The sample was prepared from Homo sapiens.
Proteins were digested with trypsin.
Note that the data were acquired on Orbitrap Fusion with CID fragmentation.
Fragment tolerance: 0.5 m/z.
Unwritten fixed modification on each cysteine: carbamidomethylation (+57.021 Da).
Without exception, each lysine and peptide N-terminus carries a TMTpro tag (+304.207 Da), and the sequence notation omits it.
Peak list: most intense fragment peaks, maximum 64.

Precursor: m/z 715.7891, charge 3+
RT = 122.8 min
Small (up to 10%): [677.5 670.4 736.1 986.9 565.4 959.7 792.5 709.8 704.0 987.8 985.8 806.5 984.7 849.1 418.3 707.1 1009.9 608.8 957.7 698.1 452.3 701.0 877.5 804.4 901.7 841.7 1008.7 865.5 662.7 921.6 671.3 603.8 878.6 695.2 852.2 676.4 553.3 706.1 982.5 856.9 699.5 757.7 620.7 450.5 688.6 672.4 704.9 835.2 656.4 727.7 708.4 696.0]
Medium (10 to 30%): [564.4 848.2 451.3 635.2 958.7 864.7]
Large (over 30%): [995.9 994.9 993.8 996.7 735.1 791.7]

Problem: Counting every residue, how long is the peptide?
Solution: Residue count: 14.

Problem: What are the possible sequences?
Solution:
1. LAVRPLSVQAEILK, 0.99

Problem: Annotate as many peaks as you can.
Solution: b1 (418.3) | y1 (451.3) | y1 isotope (452.3) | y2 (564.4) | y2 isotope (565.4) | b9^2+ (635.2) | b10^2+ (670.4) | y3 (677.5) | b11^2+ (735.1) | b12^2+ (791.7) | y4 (806.5) | b5 (841.7) | b13^2+ (848.2) | y13^2+ (864.7) | y5 (877.5)

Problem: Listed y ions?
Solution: y1, y2, y3, y4, y5 and y13.